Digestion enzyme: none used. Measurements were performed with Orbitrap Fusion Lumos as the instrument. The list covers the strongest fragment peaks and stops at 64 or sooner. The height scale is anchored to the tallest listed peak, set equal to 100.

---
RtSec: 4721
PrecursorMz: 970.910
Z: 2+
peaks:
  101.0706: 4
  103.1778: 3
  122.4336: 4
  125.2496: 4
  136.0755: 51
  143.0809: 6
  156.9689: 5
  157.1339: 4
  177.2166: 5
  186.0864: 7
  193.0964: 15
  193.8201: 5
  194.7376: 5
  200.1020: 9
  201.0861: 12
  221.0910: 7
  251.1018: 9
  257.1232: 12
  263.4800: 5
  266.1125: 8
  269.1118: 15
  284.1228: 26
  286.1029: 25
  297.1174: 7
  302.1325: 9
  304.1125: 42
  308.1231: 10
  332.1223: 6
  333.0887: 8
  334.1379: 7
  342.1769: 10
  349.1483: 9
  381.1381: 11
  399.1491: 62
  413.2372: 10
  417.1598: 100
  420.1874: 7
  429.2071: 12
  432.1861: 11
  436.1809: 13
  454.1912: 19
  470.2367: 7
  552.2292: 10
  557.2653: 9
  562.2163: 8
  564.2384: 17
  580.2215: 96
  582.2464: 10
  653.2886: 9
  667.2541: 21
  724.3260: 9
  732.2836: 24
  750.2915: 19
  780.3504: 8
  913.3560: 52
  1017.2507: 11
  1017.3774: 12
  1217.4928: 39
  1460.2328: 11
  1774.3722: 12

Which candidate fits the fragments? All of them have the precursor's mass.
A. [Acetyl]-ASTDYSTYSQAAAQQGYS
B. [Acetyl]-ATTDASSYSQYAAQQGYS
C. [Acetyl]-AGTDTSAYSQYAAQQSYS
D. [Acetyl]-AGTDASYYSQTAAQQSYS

Final answer: A, [Acetyl]-ASTDYSTYSQAAAQQGYS. Matched b and y fragment ions: 11 for A, 6 for B, 1 for C and 1 for D.

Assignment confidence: 0.99
Assigned peaks: 417.16: b4 | 580.22: b5 | 399.15: b4-18 | 913.36: b8-18 | 136.08: immonium Y | 304.11: internal STD | 1217.49: b11 | 284.12: b3-18 | 286.10: internal STD-18 | 667.25: b6 | 750.29: b7-18 | 454.19: y4 | 564.24: y5-18 | 193.10: internal GY-28 | 269.11: y2 | 436.18: y4-18 | 257.12: internal QQ | 201.09: b2 | 308.12: y3-18 | 342.18: internal QAAA | 582.25: y5 | 552.23: a5 | 251.10: y2-18 | 349.15: internal QGY | 200.10: internal QA | 724.33: y7 | 302.13: b3 | 653.29: y6 | 562.22: b5-18 | 221.09: internal GY | 186.09: internal QG | 143.08: internal AA | 101.07: immonium Q